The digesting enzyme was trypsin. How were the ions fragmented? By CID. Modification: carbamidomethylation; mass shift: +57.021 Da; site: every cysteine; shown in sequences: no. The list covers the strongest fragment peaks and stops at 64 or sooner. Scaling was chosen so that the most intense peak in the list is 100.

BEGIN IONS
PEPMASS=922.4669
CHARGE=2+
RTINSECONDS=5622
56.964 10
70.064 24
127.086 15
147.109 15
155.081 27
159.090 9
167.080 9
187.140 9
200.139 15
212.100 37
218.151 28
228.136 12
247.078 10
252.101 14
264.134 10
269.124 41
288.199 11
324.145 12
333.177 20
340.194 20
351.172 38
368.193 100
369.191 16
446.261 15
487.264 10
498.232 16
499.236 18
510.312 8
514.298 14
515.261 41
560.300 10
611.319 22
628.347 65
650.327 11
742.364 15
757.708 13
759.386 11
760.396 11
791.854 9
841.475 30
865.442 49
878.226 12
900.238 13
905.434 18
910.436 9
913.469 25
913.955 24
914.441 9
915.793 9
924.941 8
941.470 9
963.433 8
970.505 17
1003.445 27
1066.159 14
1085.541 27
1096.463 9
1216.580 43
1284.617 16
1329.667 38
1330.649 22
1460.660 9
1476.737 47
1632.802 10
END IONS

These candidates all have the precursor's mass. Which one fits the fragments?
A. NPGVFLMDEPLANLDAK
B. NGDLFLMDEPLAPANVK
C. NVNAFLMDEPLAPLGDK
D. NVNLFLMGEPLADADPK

Answer: A
Count the b and y ions that match: 20 for A, 1 for B, 2 for C and 1 for D.

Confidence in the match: confident, 99%
Interpreted peaks: b4+ 368.193, b6+ 628.347, y16++ 865.442, y13+ 1476.737, y11+ 1216.580, b5+ 515.261, b3+ 269.124, y12+ 1329.667, b4-NH3+ 351.172, b2+ 212.100, y8+ 841.475, y2+ 218.151, int(PG) 155.081, b9+ 1003.445, y10+ 1085.541, precursor-H2O++ 913.469, Imm-P 70.064, precursor-NH3++ 913.955, b6-NH3+ 611.319, y3+ 333.177, a4+ 340.194, y9+ 970.505, b12+ 1284.617, b5-NH3+ 498.232, y4+ 446.261, int(PG-CO) 127.086, y2-H2O+ 200.139, b7-NH3+ 742.364, b3-NH3+ 252.101, int(PGVFL) 514.298, b7+ 759.386, y15+ 1632.802, y5+ 560.300, a5+ 487.264